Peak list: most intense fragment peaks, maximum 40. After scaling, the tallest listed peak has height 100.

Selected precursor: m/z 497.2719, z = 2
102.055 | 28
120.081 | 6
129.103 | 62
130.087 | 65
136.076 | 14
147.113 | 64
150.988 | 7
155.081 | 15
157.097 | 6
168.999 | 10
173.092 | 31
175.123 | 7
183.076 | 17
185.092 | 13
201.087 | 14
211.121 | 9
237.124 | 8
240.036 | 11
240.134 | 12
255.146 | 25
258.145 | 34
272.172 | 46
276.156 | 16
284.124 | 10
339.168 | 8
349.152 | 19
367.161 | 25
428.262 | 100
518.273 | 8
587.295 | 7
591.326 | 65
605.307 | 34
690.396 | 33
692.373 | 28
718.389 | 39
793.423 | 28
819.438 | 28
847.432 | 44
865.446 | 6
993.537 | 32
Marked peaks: 147.11 is y1 +K | 276.16 is y2 +E | 518.27 is b4 | 605.31 is b5 +S | 718.39 is b6 +L | 847.43 is b7 +E | 129.10 is y1-H2O | 130.09 is y1-NH3 | 258.15 is y2-H2O | 211.12 is b2-NH3 | 587.30 is b5-H2O | 690.40 is a6 | 819.44 is a7 | 993.54 is prec | 102.06 is imm. E | 120.08 is imm. F
Top hit: ARE[Methyl]FSLEK (favoured, 80%); AR[Methyl]EFSLEK (outside chance, 10%)
These differ only in where the modification sits.
Protein match: Elongation factor G (fusA, P80868)
Location: 2-9
Observed mass: 992.529 Da

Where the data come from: The sample derives from Bacillus subtilis subsp. subtilis str. 168. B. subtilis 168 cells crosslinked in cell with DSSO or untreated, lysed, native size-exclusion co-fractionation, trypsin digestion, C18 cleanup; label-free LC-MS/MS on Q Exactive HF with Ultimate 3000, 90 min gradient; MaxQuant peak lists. Sample conditions: strain: 168. The protease used was trypsin.